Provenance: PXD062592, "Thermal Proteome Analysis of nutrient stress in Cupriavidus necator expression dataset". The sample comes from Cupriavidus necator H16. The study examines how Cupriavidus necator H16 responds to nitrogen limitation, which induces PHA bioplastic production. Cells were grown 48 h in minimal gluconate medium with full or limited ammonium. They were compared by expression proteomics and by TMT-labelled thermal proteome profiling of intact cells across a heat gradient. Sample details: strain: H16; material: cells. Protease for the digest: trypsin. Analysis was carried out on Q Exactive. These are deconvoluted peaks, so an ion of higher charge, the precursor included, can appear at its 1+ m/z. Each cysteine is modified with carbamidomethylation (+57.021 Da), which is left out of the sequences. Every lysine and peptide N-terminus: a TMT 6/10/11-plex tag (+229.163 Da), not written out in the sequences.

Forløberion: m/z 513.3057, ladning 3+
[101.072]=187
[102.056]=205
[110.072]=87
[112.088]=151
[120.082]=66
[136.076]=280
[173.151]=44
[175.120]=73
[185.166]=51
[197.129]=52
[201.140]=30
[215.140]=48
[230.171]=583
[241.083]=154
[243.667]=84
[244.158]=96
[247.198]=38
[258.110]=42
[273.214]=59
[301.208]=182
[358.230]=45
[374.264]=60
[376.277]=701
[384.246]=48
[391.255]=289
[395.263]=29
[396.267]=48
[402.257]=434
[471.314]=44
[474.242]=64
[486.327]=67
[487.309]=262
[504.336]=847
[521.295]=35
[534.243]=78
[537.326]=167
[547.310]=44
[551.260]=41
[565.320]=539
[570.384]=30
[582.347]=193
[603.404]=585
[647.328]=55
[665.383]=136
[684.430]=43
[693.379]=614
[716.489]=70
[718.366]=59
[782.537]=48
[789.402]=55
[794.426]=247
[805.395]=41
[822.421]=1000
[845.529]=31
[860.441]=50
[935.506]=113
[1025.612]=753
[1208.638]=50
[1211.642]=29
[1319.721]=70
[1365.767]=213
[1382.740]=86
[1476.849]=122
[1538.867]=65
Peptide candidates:
* ATYQEIVQK [very high]
Monoisotopic mass: 1536.8917 Da
Matched intensity: 69%
Cleavages seen: 8 of 8
Order taken from the database: none
Ion assignments:
101.07  Q immonium
102.06  E immonium
136.08  Y immonium
230.17  tag ion
244.16  y(2)-NH3^2+
258.11  internal QE
273.21  a(1)
301.21  b(1)
374.26  a(2)
376.28  y(1)
384.25  b(2)-H2O
402.26  b(2)
486.33  y(2)-H2O
487.31  y(2)-NH3
504.34  y(2)
537.33  a(3)
547.31  b(3)-H2O
565.32  b(3)
603.40  y(3)
665.38  a(4)
693.38  b(4)
716.49  y(4)
794.43  a(5)
805.40  b(5)-NH3
822.42  b(5)
845.53  y(5)
935.51  b(6)